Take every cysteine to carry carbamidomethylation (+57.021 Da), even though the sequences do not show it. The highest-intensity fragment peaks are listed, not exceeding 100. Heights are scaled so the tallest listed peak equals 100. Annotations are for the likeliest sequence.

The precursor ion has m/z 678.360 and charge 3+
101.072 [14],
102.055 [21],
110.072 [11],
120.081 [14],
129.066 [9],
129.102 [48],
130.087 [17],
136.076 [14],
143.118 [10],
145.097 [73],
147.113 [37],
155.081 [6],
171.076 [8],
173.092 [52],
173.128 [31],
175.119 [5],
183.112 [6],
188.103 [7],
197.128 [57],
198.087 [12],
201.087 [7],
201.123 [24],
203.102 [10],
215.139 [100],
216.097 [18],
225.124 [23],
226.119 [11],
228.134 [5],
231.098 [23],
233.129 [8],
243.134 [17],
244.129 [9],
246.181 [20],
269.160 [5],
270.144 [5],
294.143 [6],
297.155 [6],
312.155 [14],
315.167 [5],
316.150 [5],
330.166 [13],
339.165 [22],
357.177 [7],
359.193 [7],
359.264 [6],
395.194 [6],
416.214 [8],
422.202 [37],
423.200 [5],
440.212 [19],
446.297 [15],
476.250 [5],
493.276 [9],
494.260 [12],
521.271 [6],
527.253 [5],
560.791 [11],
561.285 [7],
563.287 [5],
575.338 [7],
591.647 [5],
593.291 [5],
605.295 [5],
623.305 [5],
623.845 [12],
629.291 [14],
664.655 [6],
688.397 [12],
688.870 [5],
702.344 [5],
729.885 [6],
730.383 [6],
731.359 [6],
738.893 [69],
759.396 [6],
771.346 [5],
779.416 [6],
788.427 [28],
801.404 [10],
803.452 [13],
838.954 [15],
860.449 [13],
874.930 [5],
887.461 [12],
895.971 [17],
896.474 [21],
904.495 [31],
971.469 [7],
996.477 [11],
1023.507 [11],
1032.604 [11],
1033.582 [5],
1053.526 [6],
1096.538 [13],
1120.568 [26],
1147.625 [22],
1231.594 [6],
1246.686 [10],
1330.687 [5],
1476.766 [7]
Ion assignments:
102.055  a1
129.102  y1-H2O
130.087  y1-NH3
147.113  y1
215.139  a2
225.124  b2-H2O
243.134  b2
246.181  y2
297.155  internal NTV-H2O
312.155  internal VTE-H2O
315.167  internal NTV
330.166  internal VTE
339.165  b3-H2O
357.177  b3
359.264  y3
416.214  internal NTVT
440.212  b4-H2O
446.297  y4
575.338  y5
623.845  y11^2+
729.885  y13-H2O^2+
730.383  y13-NH3^2+
738.893  y13^2+
779.416  y14-H2O^2+
788.427  y14^2+
803.452  y7
838.954  y15^2+
887.461  y8-NH3
895.971  y16^2+
896.474  y16^2+ M+1
904.495  y8
1032.604  y9
1147.625  y10
1246.686  y11
1476.766  y13
Top candidate: ELNTVTEVDKTDLESLVK (99%)
Mods: none
Chemical formula: C87H149N21O34
Calculated mass: 2032.0576 Da
Bond coverage: 14 of 17
Protein: Prominin-1 (Prom1, O54990)
Position in protein: 342-359
Neutral mass: 2032.058 Da
Order not shown by the fragments: E1-L2, T6-E7, D12-L13

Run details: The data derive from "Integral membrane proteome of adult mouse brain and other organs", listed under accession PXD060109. Biological source: Mus musculus. The protease here was trypsin.